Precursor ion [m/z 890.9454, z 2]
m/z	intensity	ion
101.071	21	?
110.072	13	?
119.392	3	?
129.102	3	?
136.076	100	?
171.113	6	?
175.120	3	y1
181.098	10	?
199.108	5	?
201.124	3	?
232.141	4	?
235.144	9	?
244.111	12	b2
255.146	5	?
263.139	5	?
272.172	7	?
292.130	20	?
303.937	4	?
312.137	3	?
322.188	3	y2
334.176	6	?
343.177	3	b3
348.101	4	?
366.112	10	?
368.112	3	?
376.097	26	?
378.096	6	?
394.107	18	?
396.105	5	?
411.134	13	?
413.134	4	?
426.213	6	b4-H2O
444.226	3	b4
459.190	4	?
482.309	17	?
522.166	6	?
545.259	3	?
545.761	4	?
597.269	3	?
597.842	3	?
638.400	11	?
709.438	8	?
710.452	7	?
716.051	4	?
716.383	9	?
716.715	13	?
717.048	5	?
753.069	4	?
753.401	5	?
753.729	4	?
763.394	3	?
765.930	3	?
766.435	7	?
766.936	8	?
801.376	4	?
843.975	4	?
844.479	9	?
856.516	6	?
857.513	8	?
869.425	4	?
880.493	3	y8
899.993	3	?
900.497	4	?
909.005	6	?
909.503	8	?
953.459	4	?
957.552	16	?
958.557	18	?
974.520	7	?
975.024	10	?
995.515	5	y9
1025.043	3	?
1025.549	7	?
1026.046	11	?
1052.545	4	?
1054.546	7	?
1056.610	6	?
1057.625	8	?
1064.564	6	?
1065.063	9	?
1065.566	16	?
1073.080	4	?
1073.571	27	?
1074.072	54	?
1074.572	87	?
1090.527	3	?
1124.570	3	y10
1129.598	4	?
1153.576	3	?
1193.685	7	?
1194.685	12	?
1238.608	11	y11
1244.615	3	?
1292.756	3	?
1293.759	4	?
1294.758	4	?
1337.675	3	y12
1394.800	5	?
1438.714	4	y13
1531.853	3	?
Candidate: GWVTVNEDSGSITIFR (strong, 90%)
Mods: none
Calculated mass: 1779.8792 Da
Mass error: -1.6 ppm
Intensity explained: 7%
Protein match: Desmocollin-2 (Dsc2, P55292)
Position in protein: 516-531
Measured neutral mass: 1779.876 Da
Stretches of unproven order: G1-W2, S9-I14

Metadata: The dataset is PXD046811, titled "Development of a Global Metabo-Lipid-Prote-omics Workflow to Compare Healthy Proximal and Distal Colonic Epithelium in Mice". The biological source of the sample is Mus musculus. Sample details: genotype: wild type; health: healthy. The digest was prepared with trypsin. Instrument used: Q Exactive HF-X. Fragmentation used: HCD.